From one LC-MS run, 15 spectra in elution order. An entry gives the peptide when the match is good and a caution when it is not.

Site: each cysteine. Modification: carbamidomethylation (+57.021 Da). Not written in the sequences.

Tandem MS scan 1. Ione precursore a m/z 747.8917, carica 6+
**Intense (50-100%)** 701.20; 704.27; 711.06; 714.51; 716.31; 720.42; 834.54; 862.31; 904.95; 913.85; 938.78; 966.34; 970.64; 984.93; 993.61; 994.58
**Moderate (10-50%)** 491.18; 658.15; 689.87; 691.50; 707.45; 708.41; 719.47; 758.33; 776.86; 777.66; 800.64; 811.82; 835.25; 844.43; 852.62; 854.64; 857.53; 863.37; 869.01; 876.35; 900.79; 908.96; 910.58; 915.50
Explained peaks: y5 491.18; y7 691.50; b6 716.31; b7 844.43; b8 915.50
Peptide matches:
1) DSREVEKAKKGQRLSYPKGIPQCGTDALRFTLCSLTTGGR isolated at M+1 [probable, 85%]
Precursor neutral mass: 4481.307 Da (M+1 peak)

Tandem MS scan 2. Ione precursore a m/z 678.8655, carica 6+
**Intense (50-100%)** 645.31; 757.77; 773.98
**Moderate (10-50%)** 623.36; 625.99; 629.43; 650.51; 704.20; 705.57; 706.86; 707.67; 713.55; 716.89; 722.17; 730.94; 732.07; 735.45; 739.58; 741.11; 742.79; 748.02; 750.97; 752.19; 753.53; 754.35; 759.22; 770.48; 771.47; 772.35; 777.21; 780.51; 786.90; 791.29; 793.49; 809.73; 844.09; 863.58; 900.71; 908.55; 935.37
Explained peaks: b13++ 770.48; b7 780.51; b8 908.55
Peptide matches:
1) DGIQRPLKQIFDKSQSIYIPRGINTESLNREHKW isolated at M+1 [likely, 80%]
Precursor neutral mass: 4067.149 Da (M+1 peak)

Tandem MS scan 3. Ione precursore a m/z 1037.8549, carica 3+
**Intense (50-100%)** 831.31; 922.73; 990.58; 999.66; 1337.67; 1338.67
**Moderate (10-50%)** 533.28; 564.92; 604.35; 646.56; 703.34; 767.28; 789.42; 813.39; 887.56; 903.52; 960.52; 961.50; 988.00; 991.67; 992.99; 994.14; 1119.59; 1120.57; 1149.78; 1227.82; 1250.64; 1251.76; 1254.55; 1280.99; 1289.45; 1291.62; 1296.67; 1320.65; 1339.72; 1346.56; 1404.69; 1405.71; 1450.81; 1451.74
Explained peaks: y5 533.28; b9++ 564.92; y6 604.35; b10++ 646.56; b11++ 703.34; y8 789.42; b6 813.39; b13++ 831.31; b14++ 887.56; y9 903.52; b7 960.52; b7 iso1 961.50; y10 990.58; y10 iso1 991.67; y11 1119.59; y11 iso1 1120.57; y21++ 1149.78; y22++ 1227.82; y12 1250.64; y12 iso1 1251.76; b21++ 1254.55; b22-H2O++ or b22-NH3++ 1280.99; b10 1291.62; y13-NH3 1320.65; y13 1337.67; y13 iso1 1338.67; b23++ 1346.56; b11 1404.69; b11 iso1 1405.71; y14 1450.81; y14 iso1 1451.74
Peptide matches:
1) DQYLHRFPAYLQQLSMESNGKAITRSG isolated at M+1 [probable, 90%]
2) DQYLHRFPAYLQQLSMESN[Deamidated]GKAITRSG [unlikely, 5%]
A deamidated peptide is hard to tell from a heavier isotope of the unmodified one.
Precursor neutral mass: 3110.543 Da (M+1 peak)

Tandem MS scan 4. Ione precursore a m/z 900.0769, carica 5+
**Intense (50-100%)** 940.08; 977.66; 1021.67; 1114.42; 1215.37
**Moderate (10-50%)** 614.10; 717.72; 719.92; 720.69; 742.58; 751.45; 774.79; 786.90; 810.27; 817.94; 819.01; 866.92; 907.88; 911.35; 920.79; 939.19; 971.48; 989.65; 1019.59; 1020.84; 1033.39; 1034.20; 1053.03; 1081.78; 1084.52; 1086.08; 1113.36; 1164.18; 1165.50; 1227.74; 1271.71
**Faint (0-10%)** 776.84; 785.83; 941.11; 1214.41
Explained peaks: b11++ 614.10; b13++ 719.92; y21+++ 810.27; y14++ 817.94; b17++ 920.79; y25+++ 971.48; y20++ 1164.18
Peptide matches:
1) DKVEKVVVSNKIVGSPCLLTTGQYGWSANMERIM[Oxidation]KAQALR isolated at M+3 [likely, 70%]
2) DKVEKVVVSNKIVGSPCLLTTGQYGWSANM[Oxidation]ERIMKAQALR isolated at M+3 [unlikely, 15%]
Same sequence; the site is what is uncertain.
Precursor neutral mass: 4495.348 Da (M+3 peak)

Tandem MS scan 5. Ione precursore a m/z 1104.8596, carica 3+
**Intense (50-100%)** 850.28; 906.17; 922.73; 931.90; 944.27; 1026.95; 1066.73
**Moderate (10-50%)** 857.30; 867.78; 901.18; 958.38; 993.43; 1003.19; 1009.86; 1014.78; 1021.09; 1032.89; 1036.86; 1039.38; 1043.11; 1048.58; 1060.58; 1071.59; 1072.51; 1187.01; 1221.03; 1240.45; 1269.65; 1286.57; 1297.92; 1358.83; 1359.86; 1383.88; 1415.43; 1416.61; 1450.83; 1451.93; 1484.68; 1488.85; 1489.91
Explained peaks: none made
Peptide matches: not identified
Precursor neutral mass: 3311.557 Da

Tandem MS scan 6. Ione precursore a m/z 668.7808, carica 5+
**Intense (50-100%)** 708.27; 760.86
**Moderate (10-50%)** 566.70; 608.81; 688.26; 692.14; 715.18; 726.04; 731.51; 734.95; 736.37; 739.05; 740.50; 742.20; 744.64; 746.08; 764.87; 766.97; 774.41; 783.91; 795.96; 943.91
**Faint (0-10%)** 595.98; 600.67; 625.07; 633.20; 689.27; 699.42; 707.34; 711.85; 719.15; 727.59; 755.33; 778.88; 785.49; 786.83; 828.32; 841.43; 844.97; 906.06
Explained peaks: none made
Peptide matches:
1) DWPLPAKM[Oxidation]PLIGGHEGAGVVVKVGAGVTRLKIG isolated at M+1 [unlikely, 30%]
2) DWPLPAKM[Oxidation]PLIGGHEGAGVVVKVGAGVTR[Deamidated]LKIG [unlikely, 10%]
A deamidated peptide is hard to tell from a heavier isotope of the unmodified one.
Precursor neutral mass: 3338.868 Da (M+1 peak)

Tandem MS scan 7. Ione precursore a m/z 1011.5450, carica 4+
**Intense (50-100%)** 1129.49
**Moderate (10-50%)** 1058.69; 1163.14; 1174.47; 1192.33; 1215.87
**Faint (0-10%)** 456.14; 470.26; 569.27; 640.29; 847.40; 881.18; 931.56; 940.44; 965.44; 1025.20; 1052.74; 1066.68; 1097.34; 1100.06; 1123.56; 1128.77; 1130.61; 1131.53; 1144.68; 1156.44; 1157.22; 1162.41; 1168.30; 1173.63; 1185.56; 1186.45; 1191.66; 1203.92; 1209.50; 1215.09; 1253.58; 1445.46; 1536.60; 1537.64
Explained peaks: b7-H2O 640.29; y29+++ 1058.69; b33+++ 1163.14; y33+++ 1191.66
Peptide matches:
1) DAVLASTPDTPSPMIAINGNKINRKPLMEAVKLTHEVA isolated at M+1 [possible, 55%]
Precursor neutral mass: 4042.151 Da (M+1 peak)

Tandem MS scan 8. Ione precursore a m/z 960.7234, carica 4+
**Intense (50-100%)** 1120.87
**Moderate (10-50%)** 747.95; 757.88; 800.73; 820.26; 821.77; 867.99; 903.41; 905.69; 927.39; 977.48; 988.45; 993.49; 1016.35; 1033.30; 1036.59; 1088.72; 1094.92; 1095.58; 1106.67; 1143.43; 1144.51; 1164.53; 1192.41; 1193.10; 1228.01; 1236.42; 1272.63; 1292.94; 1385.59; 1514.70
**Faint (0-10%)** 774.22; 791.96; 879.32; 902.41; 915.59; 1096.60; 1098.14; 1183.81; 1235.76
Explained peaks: b15++ or y14++ 800.73; y25+++ 915.59; y9 993.49; y18++ 1036.59; b10 1095.58; y20++ or b21++ 1120.87; y31+++ 1143.43; y21++ 1164.53; y23++ 1236.42; y24++ or b24-H2O++ 1292.94
Peptide matches:
1) DPAKWGVNVQCLSGSPANMQVYQAIMPPHGRLM[Oxidation]GL isolated at M+1 [unlikely, 35%]
2) DPAKWGVNVQCLSGSPANMQVYQAIM[Oxidation]PPHGRLMGL isolated at M+1 [unlikely, 35%]
3) DPAKWGVNVQCLSGSPANM[Oxidation]QVYQAIMPPHGRLMGL isolated at M+1 [unlikely, 20%]
Same sequence; the site is what is uncertain.
Precursor neutral mass: 3838.864 Da (M+1 peak)

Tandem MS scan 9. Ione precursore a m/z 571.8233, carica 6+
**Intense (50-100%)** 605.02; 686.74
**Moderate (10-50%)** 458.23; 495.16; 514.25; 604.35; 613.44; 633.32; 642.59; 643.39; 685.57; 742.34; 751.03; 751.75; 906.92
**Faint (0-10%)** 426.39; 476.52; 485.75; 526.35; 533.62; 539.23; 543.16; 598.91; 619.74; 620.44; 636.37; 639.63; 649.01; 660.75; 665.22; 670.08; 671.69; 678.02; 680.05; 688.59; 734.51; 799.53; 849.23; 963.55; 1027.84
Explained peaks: y4-H2O 426.39; b18+++ 605.02; b12++ 639.63; b19+++ 642.59; b20+++ 685.57; y12++ 686.74; y7 742.34; y13++ 751.03; b17++ 849.23; b18++ 906.92
Peptide matches:
1) DVDLRAVAKATHGFSGADLEFVVQRAVKLAIK isolated at M+1 [likely, 70%]
2) DVDLRAVAKATHGFSGADLEFVVQ[Deamidated]RAVKLAIK [unlikely, 5%]
A deamidated peptide is hard to tell from a heavier isotope of the unmodified one.
Precursor neutral mass: 3424.896 Da (M+1 peak)

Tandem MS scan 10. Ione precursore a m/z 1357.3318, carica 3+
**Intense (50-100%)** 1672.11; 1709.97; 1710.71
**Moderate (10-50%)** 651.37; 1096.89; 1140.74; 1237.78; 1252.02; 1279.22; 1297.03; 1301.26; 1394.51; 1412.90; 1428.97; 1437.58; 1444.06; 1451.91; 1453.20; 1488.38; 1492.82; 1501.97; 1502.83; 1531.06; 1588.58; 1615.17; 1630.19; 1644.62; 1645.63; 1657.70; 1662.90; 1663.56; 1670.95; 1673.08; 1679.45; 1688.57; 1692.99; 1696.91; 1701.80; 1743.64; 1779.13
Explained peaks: y6 651.37; b32+++ 1096.89; b38+++ 1297.03; y25++ 1301.26; b28-H2O++ 1492.82; b28++ 1501.97; b32++ 1644.62; b33++ 1709.97
Peptide matches:
1) DAVDIAKETARQLGMGTNIYNAERLGLTGGGNMPGSEVY isolated at M+1 [possible, 45%]
2) DAVDIAKETARQLGMGTNIYNAERLGLTGGGN[Deamidated]MPGSEVY [unlikely, 5%]
Precursor neutral mass: 4068.974 Da (M+1 peak)

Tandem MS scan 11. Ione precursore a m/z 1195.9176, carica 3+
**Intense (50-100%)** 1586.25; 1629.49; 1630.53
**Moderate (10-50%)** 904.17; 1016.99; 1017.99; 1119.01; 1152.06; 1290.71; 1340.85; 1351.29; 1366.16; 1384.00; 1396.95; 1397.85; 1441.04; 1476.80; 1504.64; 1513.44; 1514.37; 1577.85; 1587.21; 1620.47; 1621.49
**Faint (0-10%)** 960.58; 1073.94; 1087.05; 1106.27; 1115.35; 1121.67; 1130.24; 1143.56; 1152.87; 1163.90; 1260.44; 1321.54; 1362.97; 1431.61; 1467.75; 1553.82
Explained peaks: b17++ 904.17; b18++ 960.58; b19++ 1016.99; b20++ 1073.94; b31+++ 1087.05; y22++ 1163.90; b12 1260.44; b25++ 1340.85; y26++ 1351.29; b26++ 1396.95; y15 1553.82; b30++ 1586.25; b31++ 1629.49
Peptide matches:
1) DSKNDPPMGCASFTAQVIILN[Deamidated]HPGQISAGYSPVL [possible, 50%]
2) DSKNDPPMGCASFTAQVIILNHPGQ[Deamidated]ISAGYSPVL [unlikely, 25%]
3) DSKNDPPMGCASFTAQ[Deamidated]VIILNHPGQISAGYSPVL [unlikely, 5%]
Same sequence; the site is what is uncertain.
Precursor neutral mass: 3584.731 Da

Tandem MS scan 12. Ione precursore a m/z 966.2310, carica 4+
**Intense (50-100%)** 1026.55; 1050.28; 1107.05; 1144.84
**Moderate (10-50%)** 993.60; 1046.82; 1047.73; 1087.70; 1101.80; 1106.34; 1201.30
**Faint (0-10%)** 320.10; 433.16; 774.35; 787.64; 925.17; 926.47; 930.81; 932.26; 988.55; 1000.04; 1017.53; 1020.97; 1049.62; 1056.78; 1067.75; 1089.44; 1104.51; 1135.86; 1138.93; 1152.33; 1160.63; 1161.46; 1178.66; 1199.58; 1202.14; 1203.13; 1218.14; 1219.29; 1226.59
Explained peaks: b3 320.10; b4 433.16; y20+++ 774.35; b8 787.64; y15++ 925.17; b10 1017.53; y18++ 1046.82; y28+++ 1049.62; y29+++ 1087.70; y30+++ 1106.34; y20++ 1160.63
Peptide matches:
1) DFGLIGLAVMGQNLILN[Deamidated]GADKGFTVCCYNRTTSRV [possible, 45%]
2) DFGLIGLAVMGQNLILNGADKGFTVCCYN[Deamidated]RTTSRV [unlikely, 15%]
3) DFGLIGLAVMGQNLILNGADKGFTVCCYNRTTSR[Deamidated]V [unlikely, 5%]
Same sequence; the site is what is uncertain.
Precursor neutral mass: 3860.895 Da

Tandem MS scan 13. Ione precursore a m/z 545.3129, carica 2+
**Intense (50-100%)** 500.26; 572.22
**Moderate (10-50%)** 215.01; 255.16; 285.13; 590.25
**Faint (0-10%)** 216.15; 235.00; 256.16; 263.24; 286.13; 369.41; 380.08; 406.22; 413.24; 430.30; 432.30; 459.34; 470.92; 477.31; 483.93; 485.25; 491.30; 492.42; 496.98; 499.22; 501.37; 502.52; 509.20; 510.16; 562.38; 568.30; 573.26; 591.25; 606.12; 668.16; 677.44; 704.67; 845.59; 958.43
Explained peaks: a2 235.00; y4 413.24; b4-H2O 459.34; b4 477.31; y5 500.26; y5 iso1 501.37; b5-H2O 572.22; b5-H2O iso1 573.26; b5 590.25; b5 iso1 591.25; b6 677.44; b9 958.43
Peptide matches:
1) DFLTISPALL [confident, 99%]
Precursor neutral mass: 1088.611 Da
Peptide ends: one end was not made by the enzyme

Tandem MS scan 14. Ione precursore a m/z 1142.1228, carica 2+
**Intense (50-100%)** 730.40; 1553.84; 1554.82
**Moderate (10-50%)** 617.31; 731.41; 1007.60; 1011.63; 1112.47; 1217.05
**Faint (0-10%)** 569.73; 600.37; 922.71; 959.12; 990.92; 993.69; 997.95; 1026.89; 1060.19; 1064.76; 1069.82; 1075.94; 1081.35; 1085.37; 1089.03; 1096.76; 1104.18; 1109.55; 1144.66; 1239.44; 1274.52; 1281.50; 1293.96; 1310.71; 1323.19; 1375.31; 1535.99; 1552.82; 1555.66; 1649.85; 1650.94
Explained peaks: none made
Peptide matches: no confident match
Precursor neutral mass: 2282.231 Da

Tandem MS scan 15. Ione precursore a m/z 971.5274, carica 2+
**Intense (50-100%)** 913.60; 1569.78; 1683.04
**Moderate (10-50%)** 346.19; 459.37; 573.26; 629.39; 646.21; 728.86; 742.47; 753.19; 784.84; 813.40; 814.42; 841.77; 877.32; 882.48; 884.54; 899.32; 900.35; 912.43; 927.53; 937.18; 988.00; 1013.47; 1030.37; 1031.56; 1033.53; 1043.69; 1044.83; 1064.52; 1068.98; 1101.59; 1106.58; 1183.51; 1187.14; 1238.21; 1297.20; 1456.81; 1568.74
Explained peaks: b3 346.19; b4 459.37; b6 629.39; b7 742.47; b8 813.40; y9-NH3 882.48; a9 884.54; y9 899.32; b9 912.43; y10-NH3 1013.47; y10 1030.37; y10 iso1 1031.56; b10 1043.69; b10 iso1 1044.83; b15 1568.74
Peptide matches:
1) [Delta:H(2)C(2)]-DFGLIGLAVMGQNLILNGA [possible, 40%]
Precursor neutral mass: 1941.040 Da

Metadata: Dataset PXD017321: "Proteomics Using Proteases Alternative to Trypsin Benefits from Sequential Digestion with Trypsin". Sampled organism(s): Schizosaccharomyces pombe OY26. Sample details: strain: oy26; material: whole cell lysate; extract: in-gel digest with AspN. The protease here was Asp-N. MS/MS on LTQ Orbitrap Elite, fragmentation by CID. MS2 resolution: low (0.5 m/z tolerance).